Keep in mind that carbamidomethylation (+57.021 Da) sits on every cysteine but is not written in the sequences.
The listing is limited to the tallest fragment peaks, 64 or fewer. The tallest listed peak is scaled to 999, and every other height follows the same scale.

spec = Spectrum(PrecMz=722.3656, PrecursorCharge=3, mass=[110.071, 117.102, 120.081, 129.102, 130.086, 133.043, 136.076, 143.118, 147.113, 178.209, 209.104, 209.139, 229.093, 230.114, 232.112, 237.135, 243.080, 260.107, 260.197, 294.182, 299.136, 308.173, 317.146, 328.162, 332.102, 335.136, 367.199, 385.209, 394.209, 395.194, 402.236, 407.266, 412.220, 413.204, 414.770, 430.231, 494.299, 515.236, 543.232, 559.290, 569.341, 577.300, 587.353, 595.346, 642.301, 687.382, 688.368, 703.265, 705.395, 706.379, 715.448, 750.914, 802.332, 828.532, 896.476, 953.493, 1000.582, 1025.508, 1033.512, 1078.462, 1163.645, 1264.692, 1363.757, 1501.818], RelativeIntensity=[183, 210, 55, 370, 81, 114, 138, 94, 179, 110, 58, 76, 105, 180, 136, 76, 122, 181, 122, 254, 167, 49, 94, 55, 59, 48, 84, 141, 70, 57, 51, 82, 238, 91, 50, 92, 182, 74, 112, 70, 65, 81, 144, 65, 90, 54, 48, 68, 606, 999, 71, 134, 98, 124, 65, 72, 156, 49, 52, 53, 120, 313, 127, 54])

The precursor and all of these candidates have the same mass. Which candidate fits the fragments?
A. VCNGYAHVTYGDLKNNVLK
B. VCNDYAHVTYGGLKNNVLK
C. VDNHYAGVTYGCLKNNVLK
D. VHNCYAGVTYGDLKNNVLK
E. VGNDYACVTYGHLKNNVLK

Candidate A, VCNGYAHVTYGDLKNNVLK. b and y ions matched: 17 for A, 11 for B, 8 for C, 14 for D and 8 for E.

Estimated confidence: 0.99
Labelled peaks: imm. H (110.071); y(1)-H2O (129.102); y(1)-NH3 (130.086); imm. C(cam) (133.043); imm. Y (136.076); y(1) (147.113); a(2) (232.112); b(2) (260.107); y(2) (260.197); y(5)++ (294.182); internal AHV (308.173); internal NNV (328.162); internal CNG (332.102); internal NGY (335.136); y(7)++ (414.770); y(5) (587.353); y(6) (715.448); y(13)++ (750.914); b(7) (802.332); y(7) (828.532); y(16)++ (896.476); y(17)++ (953.493); y(9) (1000.582); y(18)++ (1033.512); y(10) (1163.645); y(11) (1264.692); y(12) (1363.757)